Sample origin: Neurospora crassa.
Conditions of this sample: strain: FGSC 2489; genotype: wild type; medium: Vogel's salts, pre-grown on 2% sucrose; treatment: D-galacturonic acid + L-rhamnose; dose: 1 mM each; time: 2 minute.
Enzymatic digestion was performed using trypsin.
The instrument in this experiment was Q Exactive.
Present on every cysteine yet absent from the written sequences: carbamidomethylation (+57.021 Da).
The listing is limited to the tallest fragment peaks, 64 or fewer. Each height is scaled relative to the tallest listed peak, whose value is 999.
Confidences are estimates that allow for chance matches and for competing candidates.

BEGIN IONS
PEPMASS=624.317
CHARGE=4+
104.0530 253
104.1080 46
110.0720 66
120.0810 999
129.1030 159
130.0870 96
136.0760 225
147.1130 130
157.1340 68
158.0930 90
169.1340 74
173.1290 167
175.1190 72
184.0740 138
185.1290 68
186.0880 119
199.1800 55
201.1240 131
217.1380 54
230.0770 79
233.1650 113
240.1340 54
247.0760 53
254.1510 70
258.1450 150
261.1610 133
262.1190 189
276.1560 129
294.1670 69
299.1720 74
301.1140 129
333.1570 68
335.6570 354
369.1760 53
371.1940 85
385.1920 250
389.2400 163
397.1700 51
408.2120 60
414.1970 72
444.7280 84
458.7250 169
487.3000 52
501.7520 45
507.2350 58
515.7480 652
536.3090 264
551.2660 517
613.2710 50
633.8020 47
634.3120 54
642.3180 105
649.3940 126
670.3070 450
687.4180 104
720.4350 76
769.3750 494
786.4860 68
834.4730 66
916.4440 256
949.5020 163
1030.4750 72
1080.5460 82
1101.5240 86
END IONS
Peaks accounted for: {"M immonium": 104.0530, "H immonium": 110.0720, "F immonium": 120.0810, "y1-H2O": 129.1030, "y1-NH3": 130.0870, "y1": 147.1130, "int AL-CO": 157.1340, "int NA-CO": 158.0930, "int LS-CO": 173.1290, "int AL": 185.1290, "int NA": 186.0880, "int LS": 201.1240, "int DN": 230.0770, "int LF-CO": 233.1650, "int MD": 247.0760, "y2-H2O": 258.1450, "int LF": 261.1610, "int NF": 262.1190, "y2": 276.1560, "b2": 294.1670, "int NAL": 299.1720, "int DNA": 301.1140, "int FNA": 333.1570, "b5^2": 335.6570, "b6^2": 385.1920, "y3": 389.2400, "b3": 408.2120, "int DNAL": 414.1970, "b7^2": 458.7250, "b8-NH3^2": 507.2350, "b8^2": 515.7480, "y4": 536.3090, "b9^2": 551.2660, "b11-H2O^2": 642.3180, "y5": 649.3940, "b5": 670.3070, "y6": 720.4350, "b6": 769.3750, "y7": 834.4730, "b7": 916.4440, "y8": 949.5020, "y9": 1080.5460, "b9": 1101.5240}
Proposed sequence: RHNFDVFNALSLMDNALFLEK
Reliability: 99%
Modifications: none; Elemental formula: C113H172N30O32S; Bonds covered: 16 of 20; Taxon: Neurospora crassa; Neutral mass: 2493.239 Da; Residues the ladder does not order: R1-H2, F4-D5, L10-L12